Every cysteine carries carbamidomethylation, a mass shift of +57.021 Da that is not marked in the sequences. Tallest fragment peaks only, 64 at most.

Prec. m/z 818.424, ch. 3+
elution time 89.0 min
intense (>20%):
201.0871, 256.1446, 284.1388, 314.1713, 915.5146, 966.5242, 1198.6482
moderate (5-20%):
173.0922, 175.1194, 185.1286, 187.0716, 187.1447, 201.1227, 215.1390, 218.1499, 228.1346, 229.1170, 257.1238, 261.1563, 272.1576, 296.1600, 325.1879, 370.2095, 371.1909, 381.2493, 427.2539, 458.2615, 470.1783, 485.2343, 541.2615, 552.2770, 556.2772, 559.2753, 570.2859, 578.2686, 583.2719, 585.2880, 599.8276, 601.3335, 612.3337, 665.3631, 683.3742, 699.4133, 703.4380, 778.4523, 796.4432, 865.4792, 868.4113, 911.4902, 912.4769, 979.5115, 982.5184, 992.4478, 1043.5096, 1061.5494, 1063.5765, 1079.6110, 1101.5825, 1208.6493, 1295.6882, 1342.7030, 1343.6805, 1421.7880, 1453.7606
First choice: EALIGGAAIDAEGSPWPDSTLALAK (prob. 99%)
Modified residues: none
Monoisotopic mass: 2452.2486 Da
Intensity explained: 63%
Bonds covered: 13 of 24
Protein match: 3-isopropylmalate dehydrogenase (IMDH, D7G282)
Residues: 87-111
Species: Ectocarpus siliculosus
Neutral mass: 2452.250 Da
Stretches of unproven order: E1-A2, G5-A7, I9-D10, G13-S14, P17-D18, S19-L23, A24-K25
Marked peaks:
mz,ion
173.0922,a(2)
185.1286,internal-AL
187.0716,internal-DA
187.1447,internal-TL-28
201.0871,b(2)
201.1227,y(2)-17
215.1390,internal-TL
218.1499,y(2)
228.1346,internal-IGG
229.1170,internal-ID
256.1446,internal-PW-28
257.1238,internal-GGAA
284.1388,internal-PW
296.1600,b(3)-18
314.1713,b(3)
371.1909,internal-AAID
427.2539,b(4)
458.2615,y(9)^2
585.2880,internal-PDSTLA
599.8276,y(11)^2
612.3337,b(7)
665.3631,b(8)-18
683.3742,b(8)
703.4380,y(7)
778.4523,b(9)-18
911.4902,b(10)
915.5146,y(9)
982.5184,b(11)
1061.5494,y(22)-18^2
1101.5825,y(10)
1198.6482,y(11)
1342.7030,y(13)

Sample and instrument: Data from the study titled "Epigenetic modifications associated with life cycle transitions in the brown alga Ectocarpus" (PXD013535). The sample analysed here came from Ectocarpus siliculosus. Sample conditions: strain: Ec32; material: histones from isolated nuclei; extract: acid-extracted histones, SDS-PAGE gel band, protease digest. The enzyme used for digestion was trypsin. The measurements used Q Exactive HF-X as the mass spectrometer and HCD for fragmentation.